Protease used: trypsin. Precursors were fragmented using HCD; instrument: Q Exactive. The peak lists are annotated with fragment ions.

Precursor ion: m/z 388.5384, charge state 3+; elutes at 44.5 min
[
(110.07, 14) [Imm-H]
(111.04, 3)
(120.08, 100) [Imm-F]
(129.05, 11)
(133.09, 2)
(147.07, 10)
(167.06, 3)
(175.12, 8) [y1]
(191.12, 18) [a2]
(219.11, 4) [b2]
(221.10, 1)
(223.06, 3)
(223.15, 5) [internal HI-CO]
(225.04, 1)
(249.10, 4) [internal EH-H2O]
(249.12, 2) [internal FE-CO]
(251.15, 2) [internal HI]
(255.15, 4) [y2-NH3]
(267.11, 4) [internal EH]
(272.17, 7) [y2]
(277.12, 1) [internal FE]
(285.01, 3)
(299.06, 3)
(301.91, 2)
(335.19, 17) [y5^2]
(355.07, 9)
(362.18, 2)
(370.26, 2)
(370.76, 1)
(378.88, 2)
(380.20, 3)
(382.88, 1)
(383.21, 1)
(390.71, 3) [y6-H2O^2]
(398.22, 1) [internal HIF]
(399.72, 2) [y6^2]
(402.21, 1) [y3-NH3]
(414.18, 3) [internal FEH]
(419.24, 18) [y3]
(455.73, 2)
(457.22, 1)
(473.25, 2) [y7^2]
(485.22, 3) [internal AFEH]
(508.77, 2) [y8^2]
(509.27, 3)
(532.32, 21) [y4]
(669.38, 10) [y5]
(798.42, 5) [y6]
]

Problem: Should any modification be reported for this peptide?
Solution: No modifications to list.

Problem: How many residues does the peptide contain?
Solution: Residue count: 9.

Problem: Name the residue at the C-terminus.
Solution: Arginine, i.e. R.

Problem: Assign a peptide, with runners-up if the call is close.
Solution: FAFEHIFPR (confidence 99%)

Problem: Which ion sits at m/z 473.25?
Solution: At m/z 473.25: y7^2, corresponding to the last 7 residues (FEHIFPR), charge 2+.

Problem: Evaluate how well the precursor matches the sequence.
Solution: Error +0.9 ppm vs. calculated m/z 388.5381.

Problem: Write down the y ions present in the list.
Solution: y1, y2, y3, y4, y5, y6, y7 and y8.